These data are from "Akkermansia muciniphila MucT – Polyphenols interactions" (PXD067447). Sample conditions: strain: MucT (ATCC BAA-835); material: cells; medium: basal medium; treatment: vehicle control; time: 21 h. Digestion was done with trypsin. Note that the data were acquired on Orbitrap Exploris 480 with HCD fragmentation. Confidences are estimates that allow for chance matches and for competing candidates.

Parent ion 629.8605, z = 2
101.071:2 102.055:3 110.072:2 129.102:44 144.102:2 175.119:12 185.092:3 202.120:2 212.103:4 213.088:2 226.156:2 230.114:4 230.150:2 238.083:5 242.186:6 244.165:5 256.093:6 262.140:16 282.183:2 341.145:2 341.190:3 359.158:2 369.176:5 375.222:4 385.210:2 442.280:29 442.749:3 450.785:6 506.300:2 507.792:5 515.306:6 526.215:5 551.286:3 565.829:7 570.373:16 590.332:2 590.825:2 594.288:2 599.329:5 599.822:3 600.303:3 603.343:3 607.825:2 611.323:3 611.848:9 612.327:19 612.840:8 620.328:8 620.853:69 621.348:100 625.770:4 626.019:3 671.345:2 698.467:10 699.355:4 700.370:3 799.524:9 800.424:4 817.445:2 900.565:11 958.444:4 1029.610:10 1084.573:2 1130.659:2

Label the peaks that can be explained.
175.12: y1 +R; 442.28: y4 +PGL; 570.37: y5 +K; 698.47: y6 +K; 799.52: y7 +T; 900.57: y8 +T; 450.79: y8²⁺; 1029.61: y9 +E; 515.31: y9²⁺; 1130.66: y10 +T; 565.83: y10²⁺; 230.11: b2 +QT; 359.16: b3 +E; 817.45: b7; 506.30: y9-H2O²⁺; 212.10: b2-H2O; 213.09: b2-NH3; 341.15: b3-H2O; 671.35: b6-H2O; 800.42: b7-NH3; 101.07: a1; 202.12: a2; 620.85: prec-H2O²⁺; 621.35: prec-NH3²⁺; 226.16: KP internal; 230.15: TK internal; 102.06: imm(E)

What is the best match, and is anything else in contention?
QTETTKKPGLR - 0.99

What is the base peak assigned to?
For m/z 621.348, the assignment is prec-NH3²⁺: the whole peptide after loss of ammonia.

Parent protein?
Small ribosomal subunit protein uS17 (rpsQ, B2UMT0), residues 4 to 14.

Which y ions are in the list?
y1, y4, y5, y6, y7, y8, y9 and y10.

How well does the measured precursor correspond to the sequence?
The theoretical m/z is 629.8593, which gives an error of +1.9 ppm.